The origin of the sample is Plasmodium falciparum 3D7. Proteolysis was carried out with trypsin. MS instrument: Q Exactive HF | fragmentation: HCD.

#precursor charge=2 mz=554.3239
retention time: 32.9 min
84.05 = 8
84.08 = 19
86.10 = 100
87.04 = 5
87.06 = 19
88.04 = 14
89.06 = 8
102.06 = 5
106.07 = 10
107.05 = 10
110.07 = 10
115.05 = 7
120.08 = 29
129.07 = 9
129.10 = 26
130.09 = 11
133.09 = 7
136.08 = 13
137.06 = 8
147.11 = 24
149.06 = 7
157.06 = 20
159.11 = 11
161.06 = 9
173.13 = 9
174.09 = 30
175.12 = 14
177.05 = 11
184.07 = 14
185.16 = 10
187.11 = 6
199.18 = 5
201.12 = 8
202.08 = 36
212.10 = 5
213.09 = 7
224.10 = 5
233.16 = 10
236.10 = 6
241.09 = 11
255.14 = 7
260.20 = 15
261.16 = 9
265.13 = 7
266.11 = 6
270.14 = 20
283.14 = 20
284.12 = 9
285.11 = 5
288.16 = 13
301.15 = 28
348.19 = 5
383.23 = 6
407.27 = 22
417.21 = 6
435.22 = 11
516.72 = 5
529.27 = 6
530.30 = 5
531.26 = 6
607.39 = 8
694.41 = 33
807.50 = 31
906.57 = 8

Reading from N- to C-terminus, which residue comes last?
Lysine, i.e. K.

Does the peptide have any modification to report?
No reportable modification.

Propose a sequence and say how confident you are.
1. NSVISSIFLK, almost certain

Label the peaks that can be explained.
147.11 [y1], 260.20 [y2], 407.27 [y3], 607.39 [y5], 694.41 [y6], 807.50 [y7], 906.57 [y8], 202.08 [b2], 301.15 [b3], 129.10 [y1-H2O], 130.09 [y1-NH3], 184.07 [b2-H2O], 283.14 [b3-H2O], 284.12 [b3-NH3], 87.06 [a1], 174.09 [a2], 159.11 [internal-SV-CO], 173.13 [internal-IS-CO], 187.11 [internal-SV], 201.12 [internal-IS], 233.16 [internal-IF-CO], 261.16 [internal-IF], 270.14 [internal-ISS-H2O], 288.16 [internal-ISS], 348.19 [internal-SIF], 435.22 [internal-SSIF], 84.08 [imm(K-NH3)], 86.10 [imm(L/I)], 120.08 [imm(F)]